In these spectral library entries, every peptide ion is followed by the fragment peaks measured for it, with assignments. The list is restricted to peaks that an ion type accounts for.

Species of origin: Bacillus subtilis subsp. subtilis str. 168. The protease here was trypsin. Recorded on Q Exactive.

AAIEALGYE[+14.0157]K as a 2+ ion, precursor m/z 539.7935
102.0552 8 imm. E
115.0870 53 a2
129.1023 34 y1-18
130.0864 24 y1-17
136.0759 100 imm. Y
143.0816 43 b2
147.1129 58 y1
256.1651 19 b3
272.1600 38 y2-18
290.1709 31 y2
296.1624 7 int(AIE-18)
314.1683 25 int(AIE)
334.1780 8 int(LGY)
385.2087 9 b4
453.2335 14 y3
510.2554 57 y4
623.3394 36 y5
694.3768 88 y6
823.4186 93 y7
936.5063 33 y8
Posterior probability: 0.90